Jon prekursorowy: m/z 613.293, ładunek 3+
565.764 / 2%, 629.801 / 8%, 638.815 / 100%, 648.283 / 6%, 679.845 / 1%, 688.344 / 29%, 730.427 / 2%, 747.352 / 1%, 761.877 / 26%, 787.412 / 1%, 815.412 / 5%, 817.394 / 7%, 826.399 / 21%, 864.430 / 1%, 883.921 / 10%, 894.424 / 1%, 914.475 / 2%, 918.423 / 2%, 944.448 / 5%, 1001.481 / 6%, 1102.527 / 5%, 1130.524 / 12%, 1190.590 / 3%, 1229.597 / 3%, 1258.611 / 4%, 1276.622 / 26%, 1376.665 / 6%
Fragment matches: y6 = 648.283; y7 = 747.352; y8 = 894.424; y11 = 1276.622; y11++ = 638.815; y12++ = 688.344; y13++ = 761.877; y14++ = 826.399; y15++ = 883.921; b8 = 944.448; b10 = 1190.590; b12 = 1376.665; y11-H2O = 1258.611; y11-H2O++ = 629.801; y12-NH3++ = 679.845; y14-H2O++ = 817.394; b11-H2O = 1229.597
Ranked matches:
  ADEFVPERFVGEEGEK (99%)
Explained intensity: 88%
Cleavages seen: 9 of 15
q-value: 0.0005
Measured neutral mass: 1836.857 Da
Residues the ladder does not order: P6-R8, G11-E12, E13-K16

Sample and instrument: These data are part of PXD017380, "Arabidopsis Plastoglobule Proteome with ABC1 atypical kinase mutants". The sample derives from Arabidopsis thaliana. Conditions of this sample: strain: Col-0; time: 2.5 weeks growth; medium: soil, 16 hour photoperiod. Protein digestion was performed with trypsin. The mass spectrometer was Q Exactive.